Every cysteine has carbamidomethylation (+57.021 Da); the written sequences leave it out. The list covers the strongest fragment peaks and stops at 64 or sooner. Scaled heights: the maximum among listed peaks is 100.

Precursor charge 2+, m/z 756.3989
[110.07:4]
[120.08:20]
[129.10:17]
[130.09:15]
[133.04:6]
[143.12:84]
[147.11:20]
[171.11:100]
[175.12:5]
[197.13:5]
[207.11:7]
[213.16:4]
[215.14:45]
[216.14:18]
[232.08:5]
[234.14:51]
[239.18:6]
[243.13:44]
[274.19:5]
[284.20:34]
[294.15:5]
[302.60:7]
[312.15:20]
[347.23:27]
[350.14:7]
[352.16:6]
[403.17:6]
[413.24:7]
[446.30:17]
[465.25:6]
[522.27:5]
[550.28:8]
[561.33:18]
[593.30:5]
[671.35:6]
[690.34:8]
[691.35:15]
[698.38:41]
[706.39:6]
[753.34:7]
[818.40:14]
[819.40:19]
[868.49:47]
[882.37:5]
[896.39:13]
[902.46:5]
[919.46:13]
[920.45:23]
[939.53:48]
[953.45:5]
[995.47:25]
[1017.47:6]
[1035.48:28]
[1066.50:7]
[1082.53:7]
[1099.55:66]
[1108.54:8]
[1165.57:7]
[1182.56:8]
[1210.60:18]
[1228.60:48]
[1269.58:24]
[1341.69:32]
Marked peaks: imm(H) at 110.07, y1-H2O at 129.10, y1-NH3 at 130.09, imm(C(cam)) at 133.04, a2 at 143.12, y1 at 147.11, b2 at 171.11, internal VL at 213.16, internal LE-CO at 215.14, y2-H2O at 216.14, y2 at 234.14, internal LE at 243.13, b3 at 284.20, y3 at 347.23, internal HDV at 352.16, b4 at 413.24, y4 at 446.30, internal IHDV at 465.25, y10(2+) at 550.28, y5 at 561.33, y12(2+) at 671.35, y6 at 698.38, y8 at 868.49, y9 at 939.53, b10 at 1066.50, y10-NH3 at 1082.53, y10 at 1099.55, b11 at 1165.57, y11-H2O at 1210.60, y11 at 1228.60, y12 at 1341.69
Candidate sequences:
- AVLECAGIHDVLSK [99%]
Modified residues: only the fixed ones; Chemical formula: C65H110N18O21S; Calculated monoisotopic mass: 1510.7814 Da; Intensity explained: 72%; Cleavages seen: 11 of 13; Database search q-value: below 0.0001

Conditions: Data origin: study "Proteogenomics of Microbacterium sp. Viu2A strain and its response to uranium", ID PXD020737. Source species: Microbacterium sp. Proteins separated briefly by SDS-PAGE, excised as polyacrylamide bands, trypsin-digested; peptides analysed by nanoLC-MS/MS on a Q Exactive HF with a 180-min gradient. Recorded for this sample: strain: Viu2A. Cleaved with trypsin. The instrument was Q Exactive HF.